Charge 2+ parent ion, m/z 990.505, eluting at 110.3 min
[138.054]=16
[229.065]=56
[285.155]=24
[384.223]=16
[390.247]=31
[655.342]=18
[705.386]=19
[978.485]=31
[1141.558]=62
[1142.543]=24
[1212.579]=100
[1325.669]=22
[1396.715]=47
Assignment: AGGVVEAAIAYTGDVTDKSR [strong]
Mods: none
Calculated monoisotopic mass: 1978.9960 Da
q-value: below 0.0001
From protein: Pyruvate carboxylase 1 (pyc-1, O17732)
Measured neutral mass: 1978.995 Da
Identified fragments:
  285.155 b4
  384.223 b5
  390.247 y3
  655.342 b8
  705.386 y6
  978.485 y9
  1141.558 y10
  1212.579 y11
  1325.669 y12
  1396.715 y13

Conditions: This sample is of Caenorhabditis elegans origin. Conditions of this sample: material: whole animals, neuronal proteins labelled by TurboID; genotype: pan-neuronal pkc-1(A160E) gain of function; pan-neuronal TurboID; time: young adult; extract: streptavidin-enriched proteins, total peptides. Digestion of the proteins employed trypsin. Acquisition: HCD on Q Exactive HF.